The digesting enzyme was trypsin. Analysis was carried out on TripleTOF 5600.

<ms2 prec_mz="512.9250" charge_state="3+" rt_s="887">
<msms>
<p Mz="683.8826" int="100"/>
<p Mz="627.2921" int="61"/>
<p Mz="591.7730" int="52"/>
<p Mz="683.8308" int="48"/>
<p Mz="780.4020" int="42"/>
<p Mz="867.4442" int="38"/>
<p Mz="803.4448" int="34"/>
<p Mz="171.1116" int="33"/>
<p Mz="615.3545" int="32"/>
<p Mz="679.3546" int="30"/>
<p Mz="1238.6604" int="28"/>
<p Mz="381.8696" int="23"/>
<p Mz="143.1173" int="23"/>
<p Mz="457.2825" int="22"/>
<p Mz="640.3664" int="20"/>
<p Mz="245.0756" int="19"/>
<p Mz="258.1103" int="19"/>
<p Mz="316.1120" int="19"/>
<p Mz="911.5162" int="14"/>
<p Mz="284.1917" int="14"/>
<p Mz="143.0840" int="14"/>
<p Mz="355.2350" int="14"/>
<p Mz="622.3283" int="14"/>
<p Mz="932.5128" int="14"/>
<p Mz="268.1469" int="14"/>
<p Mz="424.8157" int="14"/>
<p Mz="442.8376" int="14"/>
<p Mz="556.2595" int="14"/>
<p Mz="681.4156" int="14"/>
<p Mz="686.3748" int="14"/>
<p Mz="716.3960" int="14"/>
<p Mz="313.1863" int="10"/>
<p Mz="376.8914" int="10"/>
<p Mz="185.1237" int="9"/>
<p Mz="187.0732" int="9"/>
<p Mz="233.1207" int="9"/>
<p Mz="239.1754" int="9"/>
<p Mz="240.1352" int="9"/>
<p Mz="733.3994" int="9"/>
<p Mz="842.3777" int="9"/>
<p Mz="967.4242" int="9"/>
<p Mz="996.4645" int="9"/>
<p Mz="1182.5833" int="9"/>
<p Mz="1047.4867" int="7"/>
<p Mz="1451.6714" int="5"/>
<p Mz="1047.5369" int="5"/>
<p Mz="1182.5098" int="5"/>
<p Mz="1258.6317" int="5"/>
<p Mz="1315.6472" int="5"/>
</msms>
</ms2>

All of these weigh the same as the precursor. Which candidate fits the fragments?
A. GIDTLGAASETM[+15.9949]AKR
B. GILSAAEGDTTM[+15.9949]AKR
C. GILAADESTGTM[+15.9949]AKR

Option C: GILAADESTGTM[+15.9949]AKR. For the b and y ions, the match counts are 3 for A, 5 for B and 12 for C.

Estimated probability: 0.99
Labelled peaks: 143.1173 a2 | 171.1116 b2 | 245.0756 int DE | 258.1103 int AAD | 284.1917 b3 | 316.1120 int ADE | 355.2350 b4 | 556.2595 y10(2+) | 591.7730 y11(2+) | 615.3545 y6-CH4SO | 622.3283 y5 | 627.2921 y12(2+) | 679.3546 y6 | 683.8308 y13(2+) | 780.4020 y7 | 867.4442 y8 | 996.4645 y9